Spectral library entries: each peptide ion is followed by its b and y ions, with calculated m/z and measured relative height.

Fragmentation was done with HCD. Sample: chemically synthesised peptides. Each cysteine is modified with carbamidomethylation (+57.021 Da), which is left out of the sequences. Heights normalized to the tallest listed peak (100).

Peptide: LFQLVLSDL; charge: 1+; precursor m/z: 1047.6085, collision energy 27
247.129 = 3 <y(2)>
261.160 = 10 <b(2)>
334.161 = 5 <y(3)>
389.218 = 100 <b(3)>
447.245 = 5 <y(4)>
502.302 = 65 <b(4)>
546.313 = 6 <y(5)>
601.371 = 50 <b(5)>
659.397 = 3 <y(6)>
714.455 = 12 <b(6)>
787.456 = 2 <y(7)>
801.487 = 2 <b(7)>
916.514 = 1 <b(8)>

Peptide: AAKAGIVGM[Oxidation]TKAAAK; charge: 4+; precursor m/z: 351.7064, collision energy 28
143.081 = 7 <b(2)>
147.113 = 22 <y(1)>
218.150 = 10 <y(2)>
271.176 = 5 <b(3)>
289.187 = 6 <y(3)>
295.187 = 4 <y(6)++>
298.169 = 4 <y(9)+++>
342.214 = 4 <b(4)>
360.224 = 16 <y(4)>
368.705 = 12 <y(7)++>
397.215 = 100 <y(8)++>
399.235 = 38 <b(5)>
421.248 = 10 <y(13)+++>
444.927 = 7 <y(14)+++>
446.750 = 51 <y(9)++>
488.319 = 9 <y(5)>
503.292 = 2 <y(10)++>
512.319 = 32 <b(6)>
522.797 = 1 <b(11)++>
531.802 = 8 <y(11)++>
567.321 = 17 <y(12)++>
589.367 = 20 <y(6)>
736.402 = 2 <y(7)>
793.424 = 13 <y(8)>
892.492 = 4 <y(9)>

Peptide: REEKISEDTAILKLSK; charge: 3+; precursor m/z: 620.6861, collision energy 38
147.113 = 100 <y(1)>
234.145 = 77 <y(2)>
286.151 = 13 <b(2)>
347.229 = 36 <y(3)>
415.194 = 51 <b(3)>
436.727 = 6 <b(7)++>
475.324 = 32 <y(4)>
494.241 = 16 <b(8)++>
543.289 = 86 <b(4)>
580.283 = 15 <b(10)++>
588.408 = 30 <y(5)>
636.825 = 7 <b(11)++>
656.373 = 22 <b(5)>
701.492 = 14 <y(6)>
743.405 = 8 <b(6)>
772.529 = 15 <y(7)>
987.474 = 15 <b(8)>

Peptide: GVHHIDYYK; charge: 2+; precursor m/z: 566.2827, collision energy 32
147.113 = 49 <y(1)>
157.097 = 3 <b(2)>
294.156 = 44 <b(3)>
310.176 = 29 <y(2)>
330.167 = 5 <b(6)++>
411.698 = 10 <b(7)++>
419.708 = 18 <y(6)++>
431.215 = 18 <b(4)>
473.239 = 29 <y(3)>
488.238 = 100 <y(7)++>
493.230 = 1 <b(8)++>
537.772 = 3 <y(8)++>
544.299 = 14 <b(5)>
588.266 = 20 <y(4)>
659.326 = 30 <b(6)>
701.350 = 31 <y(5)>
822.389 = 31 <b(7)>
838.409 = 62 <y(6)>
975.468 = 10 <y(7)>
985.453 = 16 <b(8)>